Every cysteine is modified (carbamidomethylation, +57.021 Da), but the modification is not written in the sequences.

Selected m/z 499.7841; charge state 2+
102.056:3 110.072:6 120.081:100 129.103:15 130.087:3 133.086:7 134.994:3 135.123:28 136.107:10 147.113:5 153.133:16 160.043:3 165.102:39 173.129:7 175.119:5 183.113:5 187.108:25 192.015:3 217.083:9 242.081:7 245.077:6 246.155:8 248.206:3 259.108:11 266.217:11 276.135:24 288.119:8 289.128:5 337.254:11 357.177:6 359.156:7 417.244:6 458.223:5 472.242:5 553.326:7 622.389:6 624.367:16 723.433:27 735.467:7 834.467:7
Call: FQVATDALK(+6)
Estimated probability: 0.99
Close rivals: none
Mods: a heavy SILAC label on K9
Precursor error: -0.3 ppm
Backbone bonds with an ion: 6 of 8
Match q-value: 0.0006
Protein match: Nuclear mitotic apparatus protein 1 (Numa1, E9Q7G0)
Location: 1682-1690
Organism: Mus musculus
Assignments:
immonium F 120.081
y1-H2O 135.123
y7 723.433
b2 276.135
y1 153.133
y6 624.367
b2-NH3 259.108
y2 266.217
y3 337.254
y1-NH3 136.107
TD internal 217.083
ATD internal 288.119
ATDA internal 359.156
y8-NH3 834.467
y5 553.326
y8-H2O++ 417.244
y2-H2O 248.206

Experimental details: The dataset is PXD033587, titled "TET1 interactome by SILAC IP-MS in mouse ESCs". Source organism: Mus musculus. Conditions of this sample: material: embryonic stem cells; silac mix: Tet1 FLAG IP (light) vs empty vector IP (heavy). Proteins were proteolysed with trypsin. Instrument = LTQ Orbitrap Velos; fragmentation = HCD.